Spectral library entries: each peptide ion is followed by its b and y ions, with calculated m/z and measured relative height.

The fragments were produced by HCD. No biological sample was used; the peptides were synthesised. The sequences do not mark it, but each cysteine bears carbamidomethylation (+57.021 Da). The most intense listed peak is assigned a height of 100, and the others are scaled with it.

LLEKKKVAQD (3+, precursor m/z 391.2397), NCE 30
134.045, 72 (y1+)
227.175, 28 (b2+)
262.103, 6 (y2+)
356.218, 4 (b3+)
408.751, 28 (y7++)
420.289, 4 (b7++)
455.808, 6 (b8++)
473.272, 26 (y8++)
519.837, 10 (b9++)
529.814, 100 (y9++)
560.304, 8 (y5+)
688.399, 14 (y6+)
816.494, 14 (y7+)

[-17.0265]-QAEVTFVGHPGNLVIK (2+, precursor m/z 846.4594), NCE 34
147.113, 41 (y1+)
183.076, 12 (b2+)
260.197, 32 (y2+)
312.119, 33 (b3+)
359.265, 8 (y3+)
411.187, 35 (b4+)
439.266, 5 (y8++)
472.349, 4 (y4+)
512.235, 62 (b5+)
517.311, 4 (y10++)
590.846, 3 (y11++)
643.414, 3 (y6+)
659.304, 10 (b6+)
740.466, 100 (y7+)
758.372, 7 (b7+)
815.393, 4 (b8+)
877.525, 10 (y8+)
934.547, 49 (y9+)
952.452, 17 (b9+)
1033.615, 28 (y10+)
1180.684, 20 (y11+)
1220.569, 11 (b12+)
1281.731, 19 (y12+)
1333.654, 21 (b13+)
1432.722, 9 (b14+)
1545.806, 5 (b15+)

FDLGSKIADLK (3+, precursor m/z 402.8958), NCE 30
147.113, 44 (y1+)
260.197, 100 (y2+)
263.103, 27 (b2+)
344.224, 3 (y6++)
375.224, 7 (y3+)
387.740, 5 (y7++)
416.250, 19 (y8++)
446.261, 20 (y4+)
472.792, 19 (y9++)
530.306, 16 (y10++)
559.345, 22 (y5+)
687.440, 7 (y6+)
774.472, 7 (y7+)
831.493, 25 (y8+)

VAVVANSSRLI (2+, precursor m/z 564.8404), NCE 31
171.113, 53 (b2+)
270.181, 57 (b3+)
369.250, 8 (b4+)
401.287, 2 (y3+)
430.253, 5 (y8++)
440.287, 3 (b5+)
479.788, 5 (y9++)
488.319, 6 (y4+)
575.351, 11 (y5+)
689.394, 40 (y6+)
760.431, 100 (y7+)
859.500, 73 (y8+)
958.568, 24 (y9+)
1029.605, 7 (y10+)

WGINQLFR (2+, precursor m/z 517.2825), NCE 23
175.119, 19 (y1+)
244.108, 61 (b2+)
322.187, 30 (y2+)
339.190, 2 (y5++)
357.192, 23 (b3+)
395.732, 12 (y6++)
435.271, 25 (y3+)
471.235, 10 (b4+)
563.330, 21 (y4+)
599.294, 5 (b5+)
677.373, 100 (y5+)
712.378, 5 (b6+)
790.457, 43 (y6+)
847.478, 87 (y7+)
859.446, 4 (b7+)

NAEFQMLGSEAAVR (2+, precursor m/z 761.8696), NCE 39
175.119, 100 (y1+)
186.087, 56 (b2+)
274.187, 6 (y2+)
315.130, 49 (b3+)
345.224, 5 (y3+)
416.262, 29 (y4+)
462.198, 5 (b4+)
545.304, 7 (y5+)
632.336, 10 (y6+)
689.358, 68 (y7+)
802.442, 47 (y8+)
933.482, 52 (y9+)
1061.541, 29 (y10+)
1208.609, 31 (y11+)
1337.652, 9 (y12+)

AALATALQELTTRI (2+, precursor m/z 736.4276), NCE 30
143.081, 18 (b2+)
256.166, 89 (b3+)
288.203, 13 (y2+)
327.203, 30 (b4+)
389.251, 22 (y3+)
428.250, 22 (b5+)
490.298, 53 (y4+)
499.287, 33 (b6+)
573.330, 9 (y10++)
603.382, 31 (y5+)
612.372, 16 (b7+)
732.425, 50 (y6+)
740.430, 9 (b8+)
860.484, 100 (y7+)
869.473, 13 (b9+)
973.568, 88 (y8+)
1044.605, 80 (y9+)
1145.652, 99 (y10+)
1216.690, 55 (y11+)

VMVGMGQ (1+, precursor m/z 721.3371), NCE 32
147.076, 47 (y1+)
204.098, 100 (y2+)
231.116, 63 (b2+)
335.138, 26 (y3+)
387.206, 41 (b4+)
392.160, 28 (y4+)
491.228, 41 (y5+)

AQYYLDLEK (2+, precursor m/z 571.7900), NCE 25
147.113, 2 (y1+)
200.103, 70 (b2+)
276.155, 2 (y2+)
363.166, 10 (b3+)
389.239, 4 (y3+)
472.242, 3 (y7++)
504.266, 8 (y4+)
536.271, 3 (y8++)
617.350, 13 (y5+)
780.414, 30 (y6+)
943.477, 100 (y7+)

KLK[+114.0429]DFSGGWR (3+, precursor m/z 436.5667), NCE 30
175.119, 12 (y1+)
209.614, 3 (y3++)
238.124, 2 (y4++)
242.186, 4 (b2+)
281.640, 6 (y5++)
300.179, 2 (b4++)
361.198, 10 (y2+)
373.713, 1 (b5++)
417.229, 3 (b6++)
418.220, 24 (y3+)
475.241, 100 (y4+)
484.324, 4 (b3+)
533.757, 1 (y8++)
562.273, 71 (y5+)
599.351, 15 (b4+)
709.342, 8 (y6+)
746.420, 8 (b5+)
824.369, 7 (y7+)

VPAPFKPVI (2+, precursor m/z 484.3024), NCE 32
132.102, 13 (y1+)
197.128, 48 (b2+)
231.170, 3 (y2+)
268.166, 12 (b3+)
328.223, 30 (y3+)
350.723, 77 (y6++)
369.221, 7 (b7++)
386.242, 5 (y7++)
418.755, 2 (b8++)
434.768, 34 (y8++)
456.318, 18 (y4+)
603.386, 9 (y5+)
640.382, 10 (b6+)
700.439, 100 (y6+)
737.434, 4 (b7+)
771.476, 35 (y7+)
868.529, 13 (y8+)